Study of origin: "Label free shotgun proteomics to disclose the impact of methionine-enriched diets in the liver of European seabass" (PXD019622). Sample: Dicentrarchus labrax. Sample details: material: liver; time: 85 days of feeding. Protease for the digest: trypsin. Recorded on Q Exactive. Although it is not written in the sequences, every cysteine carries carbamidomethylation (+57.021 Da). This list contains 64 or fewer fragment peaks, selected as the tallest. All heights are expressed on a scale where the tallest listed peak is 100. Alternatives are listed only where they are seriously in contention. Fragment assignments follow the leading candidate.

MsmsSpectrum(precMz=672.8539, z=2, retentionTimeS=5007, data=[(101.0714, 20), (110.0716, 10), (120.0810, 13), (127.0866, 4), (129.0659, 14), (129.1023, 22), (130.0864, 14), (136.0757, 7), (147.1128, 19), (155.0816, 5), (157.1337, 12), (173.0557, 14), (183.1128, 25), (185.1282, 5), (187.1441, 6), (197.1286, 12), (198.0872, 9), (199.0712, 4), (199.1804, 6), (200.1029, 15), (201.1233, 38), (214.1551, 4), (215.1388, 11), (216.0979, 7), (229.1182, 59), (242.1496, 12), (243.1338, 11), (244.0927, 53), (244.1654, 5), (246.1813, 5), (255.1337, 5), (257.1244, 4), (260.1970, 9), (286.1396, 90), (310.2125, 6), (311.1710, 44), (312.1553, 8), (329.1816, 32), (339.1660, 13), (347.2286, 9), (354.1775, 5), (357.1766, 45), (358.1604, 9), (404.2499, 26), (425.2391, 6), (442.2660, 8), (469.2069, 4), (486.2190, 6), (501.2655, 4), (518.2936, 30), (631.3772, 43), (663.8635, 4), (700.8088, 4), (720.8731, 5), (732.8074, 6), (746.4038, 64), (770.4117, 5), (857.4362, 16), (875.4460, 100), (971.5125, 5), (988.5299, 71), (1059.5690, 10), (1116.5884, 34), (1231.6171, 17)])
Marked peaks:
875.4460  y8
286.1396  b3
988.5299  y9
746.4038  y7
229.1182  b2
244.0927  internal DGA
357.1766  b4
631.3772  y6
201.1233  a2
1116.5884  y11
329.1816  a4
518.2936  y5
404.2499  y4
129.1023  y1-H2O
101.0714  internal GA-CO
147.1128  y1
1231.6171  y12
857.4362  y8-H2O
130.0864  y1-NH3
129.0659  internal GA
173.0557  internal DG
339.1660  b4-H2O
242.1496  internal GAL
157.1337  internal AL-CO
215.1388  internal LE-CO
243.1338  internal LE
1059.5690  y10
260.1970  y2
347.2286  y3
358.1604  internal LED
185.1282  internal AL
971.5125  y9-NH3
501.2655  y5-NH3
Likeliest peptide: LDGALEDLNGSLK [99%]
Modified residues: none
Molecular formula: C57H97N15O22
Precursor error: -0.0 ppm
Share of listed intensity explained: 78%
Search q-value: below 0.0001
From protein: glutathione transferase (gstt1b, A0A8C4EVK3)
Location: 159-171
Order taken from the database: none